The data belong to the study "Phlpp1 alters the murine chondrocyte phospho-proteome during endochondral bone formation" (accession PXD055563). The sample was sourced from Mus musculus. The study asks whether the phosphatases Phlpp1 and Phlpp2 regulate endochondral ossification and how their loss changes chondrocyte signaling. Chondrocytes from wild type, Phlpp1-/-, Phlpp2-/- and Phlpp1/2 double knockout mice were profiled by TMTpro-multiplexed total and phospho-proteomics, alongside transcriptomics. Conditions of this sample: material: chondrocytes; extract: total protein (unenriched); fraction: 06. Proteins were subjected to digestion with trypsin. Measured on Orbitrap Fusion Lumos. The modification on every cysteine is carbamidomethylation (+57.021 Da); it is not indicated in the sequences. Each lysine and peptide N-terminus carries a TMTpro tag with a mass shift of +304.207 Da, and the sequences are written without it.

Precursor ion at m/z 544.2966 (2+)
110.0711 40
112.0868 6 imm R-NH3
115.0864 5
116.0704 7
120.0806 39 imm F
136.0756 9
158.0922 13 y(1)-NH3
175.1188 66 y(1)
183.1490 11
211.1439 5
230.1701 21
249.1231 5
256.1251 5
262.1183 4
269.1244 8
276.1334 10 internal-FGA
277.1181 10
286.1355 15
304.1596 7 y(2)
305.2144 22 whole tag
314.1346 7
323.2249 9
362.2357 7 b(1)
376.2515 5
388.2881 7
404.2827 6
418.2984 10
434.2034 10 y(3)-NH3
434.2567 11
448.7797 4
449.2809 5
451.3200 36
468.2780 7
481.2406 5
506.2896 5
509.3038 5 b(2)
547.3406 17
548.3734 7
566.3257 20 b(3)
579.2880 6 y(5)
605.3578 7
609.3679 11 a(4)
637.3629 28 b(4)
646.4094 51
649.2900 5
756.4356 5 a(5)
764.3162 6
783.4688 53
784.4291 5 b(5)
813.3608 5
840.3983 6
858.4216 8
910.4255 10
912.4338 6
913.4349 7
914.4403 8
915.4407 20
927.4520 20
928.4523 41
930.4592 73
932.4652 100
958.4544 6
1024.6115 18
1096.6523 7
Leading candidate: GFGAFER
How sure: very strong, 99%
Alternatives: none close
PTMs: only the fixed ones
Chemical formula: C44[13C]7H75N11[15N]2O13
Precursor mass error: +0.3 ppm
Cleavages seen: 6 of 6
Source protein: Protein AATF (Aatf, Q9JKX4)
Protein positions: 350-356
Taxon: Mus musculus
Observed mass: 1086.579 Da
Order not shown by the fragments: none